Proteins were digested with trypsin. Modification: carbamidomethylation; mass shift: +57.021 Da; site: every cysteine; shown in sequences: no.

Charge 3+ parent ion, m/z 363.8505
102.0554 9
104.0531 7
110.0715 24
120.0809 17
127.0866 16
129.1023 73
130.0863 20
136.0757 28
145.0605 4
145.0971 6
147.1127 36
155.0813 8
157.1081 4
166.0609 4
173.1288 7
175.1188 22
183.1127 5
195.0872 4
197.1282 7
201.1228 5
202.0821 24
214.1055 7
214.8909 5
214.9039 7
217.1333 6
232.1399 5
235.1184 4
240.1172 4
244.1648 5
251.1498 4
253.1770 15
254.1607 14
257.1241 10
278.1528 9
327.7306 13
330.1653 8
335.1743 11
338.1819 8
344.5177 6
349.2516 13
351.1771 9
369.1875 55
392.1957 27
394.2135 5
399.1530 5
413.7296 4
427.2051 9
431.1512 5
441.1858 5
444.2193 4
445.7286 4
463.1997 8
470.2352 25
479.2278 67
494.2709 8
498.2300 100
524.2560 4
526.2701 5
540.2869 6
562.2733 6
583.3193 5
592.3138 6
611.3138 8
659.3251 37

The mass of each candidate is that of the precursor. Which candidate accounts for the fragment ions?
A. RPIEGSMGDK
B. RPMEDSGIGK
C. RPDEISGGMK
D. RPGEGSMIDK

C = RPDEISGGMK. Matched b and y ion counts: 2 for A, 2 for B, 11 for C and 2 for D.

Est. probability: 0.99
Marked peaks: 147.1127: y1 | 278.1528: y2 | 335.1743: y3 | 392.1957: y4 | 479.2278: y5 | 240.1172: y5++ | 592.3138: y6 | 254.1607: b2 | 369.1875: b3 | 498.2300: b4 | 611.3138: b5 | 129.1023: y1-H2O | 130.0863: y1-NH3 | 351.1771: b3-H2O | 470.2352: a4 | 583.3193: a5 | 145.0605: internal SG | 173.1288: internal IS-CO | 183.1127: internal IS-H2O | 201.1228: internal IS | 202.0821: internal SGG | 330.1653: internal EIS | 102.0554: immonium E | 104.0531: immonium M